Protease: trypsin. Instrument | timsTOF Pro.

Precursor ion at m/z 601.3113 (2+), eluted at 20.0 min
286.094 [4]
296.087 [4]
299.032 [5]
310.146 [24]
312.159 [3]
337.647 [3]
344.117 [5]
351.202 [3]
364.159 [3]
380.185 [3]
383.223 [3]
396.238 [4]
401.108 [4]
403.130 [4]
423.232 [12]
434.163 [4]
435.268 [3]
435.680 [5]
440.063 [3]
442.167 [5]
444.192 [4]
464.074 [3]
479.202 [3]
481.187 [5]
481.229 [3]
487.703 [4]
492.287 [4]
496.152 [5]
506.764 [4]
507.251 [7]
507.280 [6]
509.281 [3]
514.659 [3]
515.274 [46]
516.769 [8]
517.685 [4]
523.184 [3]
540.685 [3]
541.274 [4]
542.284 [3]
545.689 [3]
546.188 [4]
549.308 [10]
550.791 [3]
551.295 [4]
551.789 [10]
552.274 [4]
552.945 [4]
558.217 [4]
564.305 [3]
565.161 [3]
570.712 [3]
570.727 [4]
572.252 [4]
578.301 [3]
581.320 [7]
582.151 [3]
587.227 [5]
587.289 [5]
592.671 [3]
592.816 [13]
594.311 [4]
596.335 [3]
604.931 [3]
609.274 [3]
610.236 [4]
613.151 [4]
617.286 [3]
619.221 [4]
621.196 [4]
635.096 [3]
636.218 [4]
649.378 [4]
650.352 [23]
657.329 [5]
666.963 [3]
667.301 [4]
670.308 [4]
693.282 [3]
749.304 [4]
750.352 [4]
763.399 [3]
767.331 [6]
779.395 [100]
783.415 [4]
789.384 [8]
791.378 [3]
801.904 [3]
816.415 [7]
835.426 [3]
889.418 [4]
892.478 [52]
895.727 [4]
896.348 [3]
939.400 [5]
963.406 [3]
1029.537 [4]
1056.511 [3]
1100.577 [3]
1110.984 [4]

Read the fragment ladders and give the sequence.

With m/z 601.3113 and charge 2+, the precursor has a neutral mass of 1200.608 Da.

For the y series, read from the C-terminus and start from water plus a proton (19.018):
y ion 435.268: +416.250 = an unresolved gap
y ion 492.287: +57.019 = G
y ion 549.308: +57.021 = G
y ion 650.352: +101.044 = T
y ion 779.395: +129.043 = E
y ion 892.478: +113.083 = L/I
y ion 1029.537: +137.059 = H
y ion 1100.577: +71.040 = A
Spacing between the final y ion and MH+: 101.04 = T

Beginning at a proton (1.007), read the b ions from the N-terminus:
b ion 310.146: +309.139 = an unresolved gap
b ion 423.232: +113.086 = L/I
b ion 552.274: +129.042 = E

Together the steps give TAHLETGG<416.250>, with each open stretch written as its mass. L is written for L/I.

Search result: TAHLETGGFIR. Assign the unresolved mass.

FIR weighs 416.254, for the gap of 416.250.
Total: 1200.625 Da calculated, 1200.608 Da from the precursor.

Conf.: firm, 99%
Ion assignments: y3+ = 435.268 | y4+ = 492.287 | y5+ = 549.308 | y6+ = 650.352 | y7+ = 779.395 | y8+ = 892.478 | y9+ = 1029.537 | y9++ = 515.274 | y10+ = 1100.577 | y10++ = 550.791 | b3+ = 310.146 | b4+ = 423.232 | b5+ = 552.274 | y9-NH3++ = 506.764 | y10-NH3++ = 542.284 | y10++ M+1 = 551.295